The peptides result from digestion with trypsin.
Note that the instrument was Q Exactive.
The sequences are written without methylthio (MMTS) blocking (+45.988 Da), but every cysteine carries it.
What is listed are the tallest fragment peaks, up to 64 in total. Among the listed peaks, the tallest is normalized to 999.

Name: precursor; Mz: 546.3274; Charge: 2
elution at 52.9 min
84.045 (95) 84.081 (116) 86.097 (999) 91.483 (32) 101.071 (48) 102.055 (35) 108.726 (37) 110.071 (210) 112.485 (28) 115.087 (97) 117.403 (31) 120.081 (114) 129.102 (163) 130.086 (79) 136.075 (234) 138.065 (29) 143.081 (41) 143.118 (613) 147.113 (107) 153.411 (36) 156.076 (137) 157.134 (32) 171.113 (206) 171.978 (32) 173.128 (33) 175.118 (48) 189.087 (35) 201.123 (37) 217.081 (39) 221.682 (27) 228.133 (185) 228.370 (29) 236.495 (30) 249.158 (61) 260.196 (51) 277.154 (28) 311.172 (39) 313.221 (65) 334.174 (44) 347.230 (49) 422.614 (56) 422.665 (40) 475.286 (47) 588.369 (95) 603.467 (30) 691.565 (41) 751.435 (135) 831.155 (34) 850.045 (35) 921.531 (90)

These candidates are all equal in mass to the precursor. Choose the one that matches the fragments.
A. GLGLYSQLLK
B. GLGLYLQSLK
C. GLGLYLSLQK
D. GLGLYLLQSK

Final answer: B, GLGLYLQSLK. A count of matched b and y ions gives 7 for A, 9 for B, 7 for C and 7 for D.

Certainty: firm, 99%
Peak identities: imm. Q-NH3 = 84.045 | imm. K-NH3 = 84.081 | imm. L/I = 86.097 | imm. Q = 101.071 | y1-H2O = 129.102 | y1-NH3 = 130.086 | imm. Y = 136.075 | a2 = 143.118 | y1 = 147.113 | b2 = 171.113 | internal SL-CO = 173.128 | internal SL = 201.123 | b3 = 228.133 | internal LY-CO = 249.158 | y2 = 260.196 | internal LY = 277.154 | internal GLY = 334.174 | y3 = 347.230 | y4 = 475.286 | y5 = 588.369 | y6 = 751.435 | y8 = 921.531